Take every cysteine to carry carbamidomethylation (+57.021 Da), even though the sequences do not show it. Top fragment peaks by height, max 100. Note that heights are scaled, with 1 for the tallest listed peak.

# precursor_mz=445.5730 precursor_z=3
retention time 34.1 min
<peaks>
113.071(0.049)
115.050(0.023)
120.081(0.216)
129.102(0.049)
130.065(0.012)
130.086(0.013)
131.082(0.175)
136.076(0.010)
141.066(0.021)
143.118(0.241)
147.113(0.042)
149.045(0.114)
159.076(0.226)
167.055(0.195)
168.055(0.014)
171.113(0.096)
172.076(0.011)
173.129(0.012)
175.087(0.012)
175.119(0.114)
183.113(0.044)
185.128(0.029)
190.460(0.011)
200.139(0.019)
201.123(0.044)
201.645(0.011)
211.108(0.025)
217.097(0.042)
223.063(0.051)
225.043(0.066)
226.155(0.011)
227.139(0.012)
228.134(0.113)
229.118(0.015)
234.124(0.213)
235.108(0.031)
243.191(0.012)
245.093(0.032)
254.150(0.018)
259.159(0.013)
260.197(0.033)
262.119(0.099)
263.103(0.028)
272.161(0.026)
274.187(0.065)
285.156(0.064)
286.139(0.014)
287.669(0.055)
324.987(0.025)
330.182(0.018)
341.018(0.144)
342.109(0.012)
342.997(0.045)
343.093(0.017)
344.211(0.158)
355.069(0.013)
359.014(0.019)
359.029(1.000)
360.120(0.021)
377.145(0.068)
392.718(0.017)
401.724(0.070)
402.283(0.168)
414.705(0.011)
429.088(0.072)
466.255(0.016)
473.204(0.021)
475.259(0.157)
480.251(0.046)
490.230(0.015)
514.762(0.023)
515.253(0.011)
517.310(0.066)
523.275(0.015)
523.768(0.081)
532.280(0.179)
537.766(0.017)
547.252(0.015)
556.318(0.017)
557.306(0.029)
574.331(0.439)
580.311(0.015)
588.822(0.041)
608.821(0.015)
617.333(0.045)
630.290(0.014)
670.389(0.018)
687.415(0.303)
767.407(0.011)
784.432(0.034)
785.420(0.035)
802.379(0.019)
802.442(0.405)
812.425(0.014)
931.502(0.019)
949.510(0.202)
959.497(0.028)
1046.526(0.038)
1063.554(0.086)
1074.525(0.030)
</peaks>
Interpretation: TGLNFDLGDKVR (almost certain, 99%)
Molecular formula: C58H95N17O19 | Precursor mass error: -1.4 ppm | Share of listed intensity explained: 65% | Cleavages seen: 11 of 11 | Observed mass: 1333.697 Da
What each peak is: 175.12: y(1)+ | 274.19: y(2)+ | 402.28: y(3)+ | 201.65: y(3)++ | 517.31: y(4)+ | 259.16: y(4)++ | 574.33: y(5)+ | 287.67: y(5)++ | 687.42: y(6)+ | 344.21: y(6)++ | 802.44: y(7)+ | 401.72: y(7)++ | 949.51: y(8)+ | 475.26: y(8)++ | 1063.55: y(9)+ | 532.28: y(9)++ | 588.82: y(10)++ | 617.33: y(11)++ | 159.08: b(2)+ | 272.16: b(3)+ | 556.32: y(5)-H2O+ | 557.31: y(5)-NH3+ | 670.39: y(6)-NH3+ | 784.43: y(7)-H2O+ | 785.42: y(7)-NH3+ | 392.72: y(7)-H2O++ | 931.50: y(8)-H2O+ | 466.26: y(8)-H2O++ | 1046.53: y(9)-NH3+ | 523.28: y(9)-H2O++ | 523.77: y(9)-NH3++ | 580.31: y(10)-NH3++ | 608.82: y(11)-NH3++ | 141.07: b(2)-H2O+ | 254.15: b(3)-H2O+ | 630.29: b(6)-H2O+ | 131.08: a(2)+ | 143.12: GL-CO internal | 171.11: GL internal | 200.14: LN-CO internal | 201.12: DL-CO internal | 228.13: LN internal | 229.12: DL internal | 234.12: NF-CO internal | 235.11: FD-CO internal | 262.12: NF internal | 263.10: FD internal | 285.16: GLN internal | 286.14: DLG internal | 377.15: NFD internal | 490.23: LNFD internal | 120.08: immonium F

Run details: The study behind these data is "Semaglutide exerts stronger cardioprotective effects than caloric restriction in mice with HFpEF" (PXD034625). Sampled organism(s): Mus musculus. Recorded for this sample: material: blood plasma. The protease here was trypsin. Spectra were acquired by HCD fragmentation.